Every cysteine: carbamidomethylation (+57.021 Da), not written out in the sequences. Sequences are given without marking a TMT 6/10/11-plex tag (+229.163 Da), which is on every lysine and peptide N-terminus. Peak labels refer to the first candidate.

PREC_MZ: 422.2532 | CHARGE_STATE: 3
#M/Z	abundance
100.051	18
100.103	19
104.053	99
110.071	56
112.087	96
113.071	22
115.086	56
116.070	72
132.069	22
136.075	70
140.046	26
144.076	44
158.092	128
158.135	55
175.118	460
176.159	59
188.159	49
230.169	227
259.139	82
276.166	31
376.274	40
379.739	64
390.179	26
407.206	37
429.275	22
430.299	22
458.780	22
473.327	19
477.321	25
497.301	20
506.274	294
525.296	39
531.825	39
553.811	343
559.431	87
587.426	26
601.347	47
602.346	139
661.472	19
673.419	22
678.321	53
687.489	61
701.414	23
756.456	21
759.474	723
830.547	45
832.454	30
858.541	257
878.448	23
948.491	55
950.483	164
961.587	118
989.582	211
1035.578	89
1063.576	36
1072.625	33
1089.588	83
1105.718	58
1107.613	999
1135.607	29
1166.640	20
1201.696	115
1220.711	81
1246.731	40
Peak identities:
* 104.053 = immonium M
* 112.087 = immonium R-NH3
* 158.092 = y_1-NH3
* 175.118 = y_1
* 230.169 = cleaved tag
* 259.139 = y_2-NH3
* 276.166 = y_2
* 390.179 = y_3-NH3
* 407.206 = y_3
* 506.274 = y_4
* 559.431 = a_1
* 587.426 = b_1
* 678.321 = y_6
* 759.474 = b_3
* 830.547 = a_4
* 858.541 = b_4
* 961.587 = a_5
* 989.582 = b_5
* 1072.625 = b_6-H2O
Call: KGDVMTR [confident, 99%]
Molecular formula: C48[13C]8H99N13[15N]2O15S
Precursor mass error: +0.2 ppm
Share of listed intensity explained: 47%
Cleavages seen: 5 of 6
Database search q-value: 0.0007
Precursor neutral mass: 1263.738 Da

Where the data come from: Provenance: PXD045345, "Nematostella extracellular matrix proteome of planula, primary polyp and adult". The sample was taken from Nematostella vectensis. Sample details: material: decellularized mesoglea (extracellular matrix). Peptides were produced with trypsin as the protease. Instrument = Q Exactive.